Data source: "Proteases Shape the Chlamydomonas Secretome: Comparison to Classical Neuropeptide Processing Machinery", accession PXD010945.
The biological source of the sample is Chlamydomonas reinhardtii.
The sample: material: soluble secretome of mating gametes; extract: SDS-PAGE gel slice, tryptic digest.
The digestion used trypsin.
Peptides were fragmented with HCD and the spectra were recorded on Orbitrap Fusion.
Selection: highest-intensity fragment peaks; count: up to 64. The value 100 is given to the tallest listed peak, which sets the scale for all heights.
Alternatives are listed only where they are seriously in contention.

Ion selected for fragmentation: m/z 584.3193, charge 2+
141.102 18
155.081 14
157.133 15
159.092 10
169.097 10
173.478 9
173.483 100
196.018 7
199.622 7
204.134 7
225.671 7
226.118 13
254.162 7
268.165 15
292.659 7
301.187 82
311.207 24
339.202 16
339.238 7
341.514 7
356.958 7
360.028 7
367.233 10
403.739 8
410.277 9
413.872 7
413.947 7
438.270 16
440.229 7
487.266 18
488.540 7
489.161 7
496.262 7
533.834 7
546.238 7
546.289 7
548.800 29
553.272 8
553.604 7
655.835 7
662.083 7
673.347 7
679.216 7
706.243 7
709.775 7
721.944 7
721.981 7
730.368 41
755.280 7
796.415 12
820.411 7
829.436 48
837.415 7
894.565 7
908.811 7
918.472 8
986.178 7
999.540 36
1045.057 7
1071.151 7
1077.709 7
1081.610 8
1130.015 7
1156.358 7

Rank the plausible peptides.
APGLVGWWPGK (prob. 99%)

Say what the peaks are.
141.10 = a2+, 155.08 = internal PG, 159.09 = imm(W), 169.10 = b2+, 204.13 = y2+, 226.12 = b3+, 268.17 = internal PGL, 301.19 = y3+, 311.21 = a4+, 339.20 = b4+, 367.23 = internal PGLV, 410.28 = a5+, 438.27 = b5+, 487.27 = y4+, 548.80 = y10++, 673.35 = y5+, 730.37 = y6+, 829.44 = y7+, 999.54 = y9+